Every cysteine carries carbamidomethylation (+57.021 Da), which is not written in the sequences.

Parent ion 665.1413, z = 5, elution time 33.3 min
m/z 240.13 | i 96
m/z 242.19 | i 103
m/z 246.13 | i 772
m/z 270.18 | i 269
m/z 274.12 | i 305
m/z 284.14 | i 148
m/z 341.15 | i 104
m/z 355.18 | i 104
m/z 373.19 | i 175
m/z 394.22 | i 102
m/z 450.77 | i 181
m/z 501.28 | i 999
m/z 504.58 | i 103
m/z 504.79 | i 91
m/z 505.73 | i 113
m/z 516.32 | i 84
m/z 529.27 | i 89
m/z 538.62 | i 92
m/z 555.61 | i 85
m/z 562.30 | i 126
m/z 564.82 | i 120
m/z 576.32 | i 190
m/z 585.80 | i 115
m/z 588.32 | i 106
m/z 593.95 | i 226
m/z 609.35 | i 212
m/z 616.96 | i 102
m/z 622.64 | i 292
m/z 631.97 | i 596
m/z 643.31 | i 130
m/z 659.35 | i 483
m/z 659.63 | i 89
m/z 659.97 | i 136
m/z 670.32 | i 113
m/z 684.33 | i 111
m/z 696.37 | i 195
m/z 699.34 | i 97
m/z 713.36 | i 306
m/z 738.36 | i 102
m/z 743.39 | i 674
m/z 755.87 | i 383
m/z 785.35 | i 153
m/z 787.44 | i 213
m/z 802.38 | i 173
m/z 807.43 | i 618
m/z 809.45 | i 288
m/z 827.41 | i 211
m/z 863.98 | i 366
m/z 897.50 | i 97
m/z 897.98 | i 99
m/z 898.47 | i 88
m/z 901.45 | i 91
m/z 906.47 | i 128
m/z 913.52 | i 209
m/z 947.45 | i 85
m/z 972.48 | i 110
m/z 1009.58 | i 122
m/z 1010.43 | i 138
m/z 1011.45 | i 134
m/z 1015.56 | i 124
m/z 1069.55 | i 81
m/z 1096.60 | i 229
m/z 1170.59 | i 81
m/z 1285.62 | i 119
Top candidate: CLVEKGDVAFVKHQTVPQN[+0.9840]TGGKNPDPWAK [very likely]
Modifications: deamidation on N19; Elemental formula: C147H229N41O45S; Precursor error: +2.7 ppm; Backbone bonds with an ion: 12 of 29; Protein: Serotransferrin (TF, P02787); Taxon: Homo sapiens; Measured neutral mass: 3320.670 Da; Stretches of unproven order: C1-L2, E4-D7, F10-V16, P17-Q18, G21-K23, P25-D26, P27-K30
Explained peaks:
246.13 a2+
274.12 b2+
341.15 int(PQN[+0.9840])
355.18 b3-H2O+
373.19 b3+
501.28 y4+
585.80 y11++
643.31 y12++
670.32 b6-NH3+
713.36 y6+
755.87 y14++
785.35 b7-NH3+
802.38 b7+
827.41 y7+
901.45 b8+
906.47 b16++
972.48 b9+
1069.55 y10+
1170.59 y11+
1285.62 y12+

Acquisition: The sample was prepared from Homo sapiens. The sample: strain: primary adipose-derived stem cells; medium: StemPro E8 serum- and albumin-free medium; time: 24 h preconditioning; method: nanoUPLC C18 reversed phase, Q Exactive Plus, positive mode, label-free. Enzyme: trypsin. Fragmentation mode: HCD.